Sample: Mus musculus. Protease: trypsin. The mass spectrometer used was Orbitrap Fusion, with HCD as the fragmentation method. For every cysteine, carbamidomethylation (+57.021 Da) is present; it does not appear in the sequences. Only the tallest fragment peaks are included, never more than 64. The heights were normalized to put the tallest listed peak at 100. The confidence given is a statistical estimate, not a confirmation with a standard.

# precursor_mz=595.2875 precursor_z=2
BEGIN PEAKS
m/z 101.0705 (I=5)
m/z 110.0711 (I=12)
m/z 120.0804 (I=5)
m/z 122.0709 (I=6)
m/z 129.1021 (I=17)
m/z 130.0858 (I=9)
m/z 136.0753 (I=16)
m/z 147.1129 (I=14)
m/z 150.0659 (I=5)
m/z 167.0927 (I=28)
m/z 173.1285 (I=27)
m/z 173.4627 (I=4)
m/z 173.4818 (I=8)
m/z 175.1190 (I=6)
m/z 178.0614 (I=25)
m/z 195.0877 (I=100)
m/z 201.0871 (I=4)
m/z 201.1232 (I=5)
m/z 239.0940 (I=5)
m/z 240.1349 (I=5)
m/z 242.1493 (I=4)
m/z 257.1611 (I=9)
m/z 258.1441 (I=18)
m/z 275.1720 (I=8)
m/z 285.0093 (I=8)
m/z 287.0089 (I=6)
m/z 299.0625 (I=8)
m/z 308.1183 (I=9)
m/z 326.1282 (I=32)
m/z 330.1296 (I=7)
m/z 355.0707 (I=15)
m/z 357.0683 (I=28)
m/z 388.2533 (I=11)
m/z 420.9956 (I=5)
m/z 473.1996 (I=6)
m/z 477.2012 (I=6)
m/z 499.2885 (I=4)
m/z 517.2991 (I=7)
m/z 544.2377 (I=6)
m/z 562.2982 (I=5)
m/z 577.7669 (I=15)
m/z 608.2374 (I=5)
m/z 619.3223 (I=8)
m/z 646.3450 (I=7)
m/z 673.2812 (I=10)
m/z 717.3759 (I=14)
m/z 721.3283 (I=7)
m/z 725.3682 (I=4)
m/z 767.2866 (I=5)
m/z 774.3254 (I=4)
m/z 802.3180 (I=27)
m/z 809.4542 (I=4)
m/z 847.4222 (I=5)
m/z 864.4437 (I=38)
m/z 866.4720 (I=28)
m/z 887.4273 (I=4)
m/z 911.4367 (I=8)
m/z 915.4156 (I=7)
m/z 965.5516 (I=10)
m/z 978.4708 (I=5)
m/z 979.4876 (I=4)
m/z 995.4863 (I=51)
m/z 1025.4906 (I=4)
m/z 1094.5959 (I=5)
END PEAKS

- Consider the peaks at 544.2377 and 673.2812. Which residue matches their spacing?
  The spacing comes out at 129.0435. That corresponds to glutamate (E), residue mass 129.0426.

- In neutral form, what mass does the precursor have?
  Mass (neutral) 1188.560 Da, computed as (m/z − 1.00728) × 2.

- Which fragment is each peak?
  y1 +K = 147.11, y2 +Q = 275.17, y3 +L = 388.25, y4 +E = 517.30, y5 +E = 646.35, y6 +A = 717.38, y7 +F = 864.44, y8 +M = 995.49, b2 +GH = 195.09, b3 +M = 326.13, b4 +F = 473.20, b5 +A = 544.24, b6 +E = 673.28, b7 +E = 802.32, b8 +L = 915.42, y1-H2O = 129.10, y1-NH3 = 130.09, y2-H2O = 257.16, y2-NH3 = 258.14, y4-H2O = 499.29, y7-NH3 = 847.42, y8-NH3 = 978.47, b3-H2O = 308.12, a2 = 167.09, a7 = 774.33, internal AE = 201.09, internal LQ = 242.15, internal AEE = 330.13, internal FAEE = 477.20, Imm-Q = 101.07, Imm-H = 110.07, Imm-F = 120.08

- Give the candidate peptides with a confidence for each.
  1) GHMFAEELQK (firm)

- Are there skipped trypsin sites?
  No.

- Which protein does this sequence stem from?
  Corrinoid adenosyltransferase MMAB (Mmab, Q9D273), residues 101 to 110.

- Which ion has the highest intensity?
  The ion observed at m/z 195.0877 is b2. It represents the first 2 residues (GH), charge 1+.

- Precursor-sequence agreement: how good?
  The theoretical m/z is 595.2871, which gives an error of +0.6 ppm.